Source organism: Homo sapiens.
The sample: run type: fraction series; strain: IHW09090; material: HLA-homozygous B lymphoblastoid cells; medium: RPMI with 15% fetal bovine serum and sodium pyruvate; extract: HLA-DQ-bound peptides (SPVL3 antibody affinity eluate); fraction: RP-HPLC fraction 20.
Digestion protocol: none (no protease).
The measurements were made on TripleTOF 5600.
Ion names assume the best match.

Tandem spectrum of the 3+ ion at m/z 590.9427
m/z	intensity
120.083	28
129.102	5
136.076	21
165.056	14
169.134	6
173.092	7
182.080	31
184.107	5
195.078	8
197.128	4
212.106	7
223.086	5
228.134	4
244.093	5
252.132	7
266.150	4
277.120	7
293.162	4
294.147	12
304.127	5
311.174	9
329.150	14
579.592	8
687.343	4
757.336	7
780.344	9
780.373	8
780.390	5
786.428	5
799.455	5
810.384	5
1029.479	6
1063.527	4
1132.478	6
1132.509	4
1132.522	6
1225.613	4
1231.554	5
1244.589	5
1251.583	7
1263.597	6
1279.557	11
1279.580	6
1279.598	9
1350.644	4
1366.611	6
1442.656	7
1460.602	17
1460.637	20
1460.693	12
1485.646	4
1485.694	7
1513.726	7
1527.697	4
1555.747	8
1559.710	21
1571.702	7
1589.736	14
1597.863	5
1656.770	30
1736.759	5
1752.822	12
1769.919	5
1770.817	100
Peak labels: y1 +Y = 182.080; y2 +F = 329.150; y10 = 1244.589; y12 +SE = 1460.637; y13 +V = 1559.710; y13++ = 780.373; y14 +P = 1656.770; b2 +NP = 212.106; b3 +V = 311.174; b13 = 1442.656; b14 +F = 1589.736; b2-NH3 = 195.078; b3-H2O = 293.162; b3-NH3 = 294.147; b14-H2O = 1571.702; a2 = 184.107; p = 1770.817; immonium F = 120.083; immonium Y = 136.076
Ranked matches:
1. NPVSEERGKVQDCFY | 90%
Formula: C76H115N21O26S | Intensity explained: 55% | Backbone bonds with an ion: 6 of 14 | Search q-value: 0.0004 | Protein match: Cation-dependent mannose-6-phosphate receptor (M6PR, P20645) | Residues: 155-169 | Taxon: Homo sapiens | Measured neutral mass: 1769.806 Da | Residues the ladder does not order: S4-E5, E6-C13